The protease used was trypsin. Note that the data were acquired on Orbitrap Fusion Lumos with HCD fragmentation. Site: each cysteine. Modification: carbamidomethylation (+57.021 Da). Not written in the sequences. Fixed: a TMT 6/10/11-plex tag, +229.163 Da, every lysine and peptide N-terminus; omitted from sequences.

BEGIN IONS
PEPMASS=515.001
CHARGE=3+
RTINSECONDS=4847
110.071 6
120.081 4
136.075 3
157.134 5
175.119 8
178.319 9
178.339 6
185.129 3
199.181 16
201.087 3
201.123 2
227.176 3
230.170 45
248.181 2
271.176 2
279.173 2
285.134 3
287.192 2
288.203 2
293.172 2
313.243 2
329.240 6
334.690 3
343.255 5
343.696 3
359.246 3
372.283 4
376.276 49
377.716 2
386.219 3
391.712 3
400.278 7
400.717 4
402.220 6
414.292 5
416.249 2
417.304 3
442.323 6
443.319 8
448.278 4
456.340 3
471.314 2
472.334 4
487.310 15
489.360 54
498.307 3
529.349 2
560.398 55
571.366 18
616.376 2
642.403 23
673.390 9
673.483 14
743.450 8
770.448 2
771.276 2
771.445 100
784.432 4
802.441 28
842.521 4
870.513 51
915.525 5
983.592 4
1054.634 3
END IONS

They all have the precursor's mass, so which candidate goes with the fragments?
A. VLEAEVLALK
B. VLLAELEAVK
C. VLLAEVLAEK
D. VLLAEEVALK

The answer is A.

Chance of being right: 0.99
Interpreted peaks: int. LA-CO (157.134), int. LA (185.129), int. EA (201.087), tag ion (230.170), b1 (329.240), y1-NH3 (359.246), y1 (376.276), b2 (442.323), y2-NH3 (472.334), y2 (489.360), y3 (560.398), b3 (571.366), b4 (642.403), y4 (673.483), a5 (743.450), b5 (771.445), a6 (842.521), b6 (870.513), b7 (983.592), b8 (1054.634)